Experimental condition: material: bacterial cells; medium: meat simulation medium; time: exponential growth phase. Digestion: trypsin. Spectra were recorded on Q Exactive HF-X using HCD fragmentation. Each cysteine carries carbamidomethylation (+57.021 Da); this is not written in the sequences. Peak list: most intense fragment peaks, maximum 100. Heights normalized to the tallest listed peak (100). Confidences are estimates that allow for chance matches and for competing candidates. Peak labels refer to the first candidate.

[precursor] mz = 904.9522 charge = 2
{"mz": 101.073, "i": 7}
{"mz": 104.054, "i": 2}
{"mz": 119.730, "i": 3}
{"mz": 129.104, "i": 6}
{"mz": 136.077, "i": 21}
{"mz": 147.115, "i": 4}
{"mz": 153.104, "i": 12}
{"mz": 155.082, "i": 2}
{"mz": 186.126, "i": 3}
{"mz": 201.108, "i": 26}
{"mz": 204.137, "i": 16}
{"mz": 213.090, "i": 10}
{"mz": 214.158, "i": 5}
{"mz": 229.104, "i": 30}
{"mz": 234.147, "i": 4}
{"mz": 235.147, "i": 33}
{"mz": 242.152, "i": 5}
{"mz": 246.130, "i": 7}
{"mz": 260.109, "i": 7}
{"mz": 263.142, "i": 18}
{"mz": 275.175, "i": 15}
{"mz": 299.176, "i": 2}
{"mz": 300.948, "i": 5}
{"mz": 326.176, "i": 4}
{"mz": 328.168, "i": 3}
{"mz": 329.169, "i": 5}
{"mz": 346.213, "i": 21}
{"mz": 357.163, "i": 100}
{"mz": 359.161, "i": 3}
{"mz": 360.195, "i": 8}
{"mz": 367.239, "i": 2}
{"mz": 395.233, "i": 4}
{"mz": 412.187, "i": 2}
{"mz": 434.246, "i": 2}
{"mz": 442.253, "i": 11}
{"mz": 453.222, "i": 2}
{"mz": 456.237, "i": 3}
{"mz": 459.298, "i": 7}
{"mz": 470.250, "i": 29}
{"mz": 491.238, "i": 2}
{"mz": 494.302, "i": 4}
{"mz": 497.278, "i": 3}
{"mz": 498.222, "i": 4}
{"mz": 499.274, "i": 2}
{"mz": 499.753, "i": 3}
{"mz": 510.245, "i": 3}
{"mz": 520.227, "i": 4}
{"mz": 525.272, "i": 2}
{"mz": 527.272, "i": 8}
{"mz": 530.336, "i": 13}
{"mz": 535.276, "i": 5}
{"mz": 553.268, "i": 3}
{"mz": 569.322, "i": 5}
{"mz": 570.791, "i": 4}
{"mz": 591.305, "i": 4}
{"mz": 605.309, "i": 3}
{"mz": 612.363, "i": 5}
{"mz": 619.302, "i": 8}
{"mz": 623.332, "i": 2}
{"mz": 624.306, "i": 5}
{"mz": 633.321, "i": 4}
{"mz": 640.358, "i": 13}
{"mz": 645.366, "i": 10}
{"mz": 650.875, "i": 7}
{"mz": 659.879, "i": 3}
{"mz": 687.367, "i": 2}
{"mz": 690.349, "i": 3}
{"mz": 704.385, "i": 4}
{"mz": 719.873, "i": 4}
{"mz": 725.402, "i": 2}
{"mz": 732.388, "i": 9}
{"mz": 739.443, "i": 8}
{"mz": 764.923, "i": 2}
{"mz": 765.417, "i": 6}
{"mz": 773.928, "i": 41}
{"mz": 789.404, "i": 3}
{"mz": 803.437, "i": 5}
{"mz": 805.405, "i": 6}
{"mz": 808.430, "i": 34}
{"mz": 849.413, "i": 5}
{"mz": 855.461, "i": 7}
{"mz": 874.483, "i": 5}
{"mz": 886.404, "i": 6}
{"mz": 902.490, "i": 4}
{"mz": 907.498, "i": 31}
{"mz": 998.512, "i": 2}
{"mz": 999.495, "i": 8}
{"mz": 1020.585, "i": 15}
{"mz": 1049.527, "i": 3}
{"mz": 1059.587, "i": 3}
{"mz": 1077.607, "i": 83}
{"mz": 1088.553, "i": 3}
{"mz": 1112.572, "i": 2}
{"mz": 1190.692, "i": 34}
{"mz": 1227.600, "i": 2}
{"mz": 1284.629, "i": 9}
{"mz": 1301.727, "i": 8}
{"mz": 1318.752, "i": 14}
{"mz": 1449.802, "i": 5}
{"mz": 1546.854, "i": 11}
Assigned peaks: 101.073 a2, 129.104 y1-H2O, 147.115 y1, 234.147 y2, 412.187 b5, 491.238 y9-H2O^2, 497.278 a6, 525.272 b6, 553.268 y5, 624.306 y6, 690.349 y13-H2O^2, 805.405 y15^2, 886.404 y8, 999.495 y9, 1112.572 y10, 1227.600 y11, 1284.629 y12
Possible identities: {"AGAPDIGDILFDAGFDSK": 0.90}
Precursor mass error: +14.9 ppm
Protein match: Glutamyl aminopeptidase (pepA, A0AAW9KAD4)
Location: 130-147
Protein's organism: Carnobacterium maltaromaticum
Precursor neutral mass: 1807.890 Da
Order not fixed by the main ion series: A1-A3, P4-D5, F11-D12, G14-D16
Likely interfering peptide: VYPMQIGLVYDALAAGK [z=2] - 204.137 y2, 263.142 b2, 275.175 y3, 346.213 y4, 360.195 b3, 459.298 y5, 530.336 y6, 619.302 b5, 645.366 y7, 732.388 b6, 789.404 b7, 808.430 y8, 902.490 b8, 907.498 y9, 1020.585 y10, 1077.607 y11, 1190.692 y12, 1318.752 y13, 1449.802 y14, 1546.854 y15